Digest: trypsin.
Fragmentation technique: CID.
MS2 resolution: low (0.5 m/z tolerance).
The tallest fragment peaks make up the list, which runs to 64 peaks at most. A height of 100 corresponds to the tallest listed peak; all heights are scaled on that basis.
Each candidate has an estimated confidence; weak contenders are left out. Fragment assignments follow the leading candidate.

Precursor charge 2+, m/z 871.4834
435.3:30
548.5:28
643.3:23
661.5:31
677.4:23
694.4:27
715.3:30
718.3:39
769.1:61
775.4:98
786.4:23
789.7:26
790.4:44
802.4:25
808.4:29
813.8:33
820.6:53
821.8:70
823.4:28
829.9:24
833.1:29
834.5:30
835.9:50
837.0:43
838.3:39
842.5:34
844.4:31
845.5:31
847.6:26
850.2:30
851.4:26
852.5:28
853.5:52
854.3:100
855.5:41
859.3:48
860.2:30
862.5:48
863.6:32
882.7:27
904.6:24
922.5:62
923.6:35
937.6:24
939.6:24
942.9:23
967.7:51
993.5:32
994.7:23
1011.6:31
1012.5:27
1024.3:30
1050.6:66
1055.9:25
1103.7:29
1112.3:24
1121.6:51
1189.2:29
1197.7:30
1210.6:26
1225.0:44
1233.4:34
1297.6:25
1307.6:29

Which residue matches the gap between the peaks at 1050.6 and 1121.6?
The difference is 71.0, which corresponds to alanine (A), residue mass 71.0.

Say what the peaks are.
435.3 y3 | 548.5 y4 | 661.5 y5 | 718.3 y6 | 775.4 y7 | 922.5 y8 | 993.5 y9 | 1050.6 y10 | 1121.6 y11 | 786.4 y15(2+) | 1024.3 b11 | 1307.6 b14 | 643.3 y5-18 | 802.4 b9-18 | 862.5 precursor-18(2+) | 923.6 y8 13C

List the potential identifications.
VAYSSLAGAFGGLILFR, 99%